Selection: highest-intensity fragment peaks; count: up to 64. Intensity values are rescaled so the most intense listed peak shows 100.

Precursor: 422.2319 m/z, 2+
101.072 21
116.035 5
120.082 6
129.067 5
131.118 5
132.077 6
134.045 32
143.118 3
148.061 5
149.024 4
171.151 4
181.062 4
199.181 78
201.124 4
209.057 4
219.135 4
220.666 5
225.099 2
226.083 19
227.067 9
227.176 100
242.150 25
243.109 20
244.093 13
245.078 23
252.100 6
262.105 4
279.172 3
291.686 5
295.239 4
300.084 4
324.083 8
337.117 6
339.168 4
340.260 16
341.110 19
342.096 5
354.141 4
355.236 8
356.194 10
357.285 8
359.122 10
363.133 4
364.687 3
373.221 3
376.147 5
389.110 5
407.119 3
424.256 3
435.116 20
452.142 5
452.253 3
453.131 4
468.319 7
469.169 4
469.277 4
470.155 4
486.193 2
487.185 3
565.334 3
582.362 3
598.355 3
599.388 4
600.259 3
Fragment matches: y1 at 134.045; y2 at 262.105; y3 at 376.147; b2 at 227.176; b3 at 340.260; b4 at 468.319; b5 at 582.362; y1-H2O at 116.035; y2-H2O at 244.093; y2-NH3 at 245.078; y3-NH3 at 359.122; y4-H2O at 486.193; y5-NH3 at 600.259; b5-NH3 at 565.334; a2 at 199.181; internal-IQ at 242.150; internal-QN at 243.109; internal-LIQ at 355.236; internal-IQN at 356.194; internal-LIQN at 469.277; imm Q at 101.072
Assignment: LLIQNQD
Confidence: confident, 98%
Close rivals: -
Modified residues: none | Cleavages seen: 5 of 6 | Observed mass: 842.449 Da | Termini: one end was not made by the enzyme | Order taken from the database: none

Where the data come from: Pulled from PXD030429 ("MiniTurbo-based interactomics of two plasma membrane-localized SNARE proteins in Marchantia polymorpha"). Source organism: Marchantia polymorpha. Digestion of the proteins employed trypsin. The peptide ions were fragmented by HCD; the mass spectrometer was Q Exactive.